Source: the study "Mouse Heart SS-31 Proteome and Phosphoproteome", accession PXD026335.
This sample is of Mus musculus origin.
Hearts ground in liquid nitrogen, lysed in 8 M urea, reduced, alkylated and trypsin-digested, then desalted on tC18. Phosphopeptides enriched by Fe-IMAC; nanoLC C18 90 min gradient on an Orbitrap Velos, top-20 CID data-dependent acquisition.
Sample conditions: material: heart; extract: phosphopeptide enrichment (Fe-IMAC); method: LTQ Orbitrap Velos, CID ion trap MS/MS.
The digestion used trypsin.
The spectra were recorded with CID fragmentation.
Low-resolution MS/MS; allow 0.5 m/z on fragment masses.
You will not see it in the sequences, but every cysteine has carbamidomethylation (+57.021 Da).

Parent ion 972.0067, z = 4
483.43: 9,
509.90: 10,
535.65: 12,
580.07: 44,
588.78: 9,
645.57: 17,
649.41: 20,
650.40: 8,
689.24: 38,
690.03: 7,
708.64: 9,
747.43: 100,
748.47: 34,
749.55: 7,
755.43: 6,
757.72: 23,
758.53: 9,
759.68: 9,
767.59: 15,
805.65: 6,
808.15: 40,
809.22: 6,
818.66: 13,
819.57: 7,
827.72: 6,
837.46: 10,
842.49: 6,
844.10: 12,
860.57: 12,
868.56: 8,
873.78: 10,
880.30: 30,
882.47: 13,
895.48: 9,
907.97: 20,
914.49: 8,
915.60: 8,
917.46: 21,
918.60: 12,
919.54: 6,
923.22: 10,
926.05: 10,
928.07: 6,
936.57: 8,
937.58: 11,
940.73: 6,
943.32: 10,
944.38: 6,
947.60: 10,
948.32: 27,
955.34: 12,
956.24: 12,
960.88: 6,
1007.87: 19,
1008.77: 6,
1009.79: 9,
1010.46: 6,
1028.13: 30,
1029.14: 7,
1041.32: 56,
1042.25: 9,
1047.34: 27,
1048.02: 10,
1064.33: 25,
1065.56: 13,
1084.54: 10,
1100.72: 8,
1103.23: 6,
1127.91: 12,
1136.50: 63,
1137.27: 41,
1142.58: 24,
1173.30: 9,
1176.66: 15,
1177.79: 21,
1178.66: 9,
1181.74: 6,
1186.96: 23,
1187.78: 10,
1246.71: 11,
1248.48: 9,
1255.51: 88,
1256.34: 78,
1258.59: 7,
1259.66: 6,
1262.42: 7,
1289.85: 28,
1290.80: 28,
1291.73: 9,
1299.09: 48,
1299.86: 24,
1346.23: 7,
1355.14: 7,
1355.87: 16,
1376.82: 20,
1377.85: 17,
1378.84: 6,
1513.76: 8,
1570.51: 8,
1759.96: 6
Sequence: LPPGVDPAAVTSALSPEGVLSIQATPASAQAQLPS[+79.9663]PPAAK (fairly confident)
Molecular formula: C169H279N44O58P
Error: +0.1 ppm
Intensity explained: 46%
Bonds covered: 14 of 39
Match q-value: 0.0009
Order taken from the database: L1-A9, T11-A13, P16-E17, G18-V19, S21-Q23, P26-S28, A29-Q32, L33-S35, P36-K40
Ion assignments:
483.43 → y5
860.57 → y8
1258.59 → y12
1513.76 → y15
757.72 → y15^2
808.15 → y16^2
1007.87 → y20^2
1064.33 → y21^2
1142.58 → y23^2
1255.51 → y25^2
1299.09 → y26^2
1355.14 → y27^2
818.66 → b9
917.46 → b10
1176.66 → b13
1289.85 → b14
1376.82 → b15
689.24 → b15^2
936.57 → b20^2
1100.72 → b23^2
1136.50 → b24^2
1186.96 → b25^2
649.41 → y7-H3PO4
842.49 → y8-H2O
1346.23 → y27-H2O^2
1177.79 → b25-H2O^2
747.43 → y7 or b8
947.60 → parent-H3PO4^4
819.57 → b9 isotope
918.60 → b10 isotope
1259.66 → y12 isotope
1290.80 → b14 isotope
1377.85 → b15 isotope